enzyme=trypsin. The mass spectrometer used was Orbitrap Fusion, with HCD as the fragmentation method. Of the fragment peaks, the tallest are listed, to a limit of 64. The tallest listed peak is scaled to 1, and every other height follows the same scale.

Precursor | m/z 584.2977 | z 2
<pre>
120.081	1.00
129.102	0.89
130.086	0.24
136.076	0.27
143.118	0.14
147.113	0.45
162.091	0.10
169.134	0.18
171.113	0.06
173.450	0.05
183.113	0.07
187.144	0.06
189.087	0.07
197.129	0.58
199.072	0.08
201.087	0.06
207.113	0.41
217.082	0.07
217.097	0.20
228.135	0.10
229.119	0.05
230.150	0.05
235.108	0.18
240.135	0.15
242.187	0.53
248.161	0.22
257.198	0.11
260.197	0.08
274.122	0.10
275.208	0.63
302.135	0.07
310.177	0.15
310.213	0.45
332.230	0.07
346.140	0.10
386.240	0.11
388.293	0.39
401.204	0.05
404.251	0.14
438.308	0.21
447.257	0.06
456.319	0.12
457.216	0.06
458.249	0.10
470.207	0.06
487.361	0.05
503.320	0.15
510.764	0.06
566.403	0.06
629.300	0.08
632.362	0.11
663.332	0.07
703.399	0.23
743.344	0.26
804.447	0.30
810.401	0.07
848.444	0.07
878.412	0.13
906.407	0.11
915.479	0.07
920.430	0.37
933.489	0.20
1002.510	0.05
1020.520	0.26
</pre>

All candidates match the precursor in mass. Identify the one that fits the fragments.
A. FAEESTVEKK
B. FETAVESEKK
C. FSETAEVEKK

Choose C, FSETAEVEKK.

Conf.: 0.99
Marked peaks: immonium F at 120.081 | y1-H2O at 129.102 | y2 at 275.208 | y1 at 147.113 | a2 at 207.113 | y7 at 804.447 | y9 at 1020.520 | y1-NH3 at 130.086 | y6 at 703.399 | y8 at 933.489 | b2-H2O at 217.097 | b2 at 235.108 | y4 at 503.320 | y3 at 404.251 | y5 at 632.362 | y2-H2O at 257.198 | y3-H2O at 386.240 | b3-H2O at 346.140 | internal SE-H2O at 199.072 | internal ETA at 302.135 | internal SE at 217.082 | internal SE-CO at 189.087 | y8-H2O at 915.479 | internal AE at 201.087 | y9++ at 510.764 | internal EV at 229.119 | internal TAEV at 401.204 | y9-H2O at 1002.510